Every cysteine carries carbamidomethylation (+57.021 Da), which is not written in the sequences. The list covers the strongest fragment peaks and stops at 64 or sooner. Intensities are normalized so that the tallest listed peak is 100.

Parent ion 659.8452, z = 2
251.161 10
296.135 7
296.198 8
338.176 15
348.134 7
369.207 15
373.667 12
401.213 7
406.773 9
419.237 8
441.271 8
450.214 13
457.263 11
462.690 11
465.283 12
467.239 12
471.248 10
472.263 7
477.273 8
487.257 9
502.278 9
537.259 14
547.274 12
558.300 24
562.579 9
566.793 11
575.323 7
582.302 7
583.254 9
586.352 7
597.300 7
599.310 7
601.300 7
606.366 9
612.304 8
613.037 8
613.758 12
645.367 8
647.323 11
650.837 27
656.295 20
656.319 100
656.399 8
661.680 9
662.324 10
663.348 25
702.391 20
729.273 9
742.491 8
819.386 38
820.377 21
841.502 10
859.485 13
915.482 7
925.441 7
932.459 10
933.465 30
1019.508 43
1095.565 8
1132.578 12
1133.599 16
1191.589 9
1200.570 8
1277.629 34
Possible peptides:
#1 SVLSLYGTYTSK (prob. 99%)
Modifications: none; Elemental formula: C60H95N13O20; Calculated monoisotopic mass: 1317.6816 Da; Bonds covered: 6 of 11; Protein: TonB dependent receptor (CCNA_02743, A0A0H3C9W4); Protein positions: 702-713; Protein's organism: Caulobacter vibrioides; Measured neutral mass: 1317.676 Da; Residues whose order the peaks leave open: S1-V2, T8-K12
Peak annotations: 599.310 (y5), 656.319 (y6 +G), 819.386 (y7 +Y), 932.459 (y8 +L), 1019.508 (y9 +S), 1132.578 (y10 +L), 566.793 (y10^2), 369.207 (b4-18), 645.367 (b6-18), 702.391 (b7-18), 650.837 (precursor-18^2)

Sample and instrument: Species: Caulobacter vibrioides NA1000. Experimental condition: strain: NA1000; medium: PYE. Proteolysis was carried out with trypsin. Instrument | timsTOF Pro.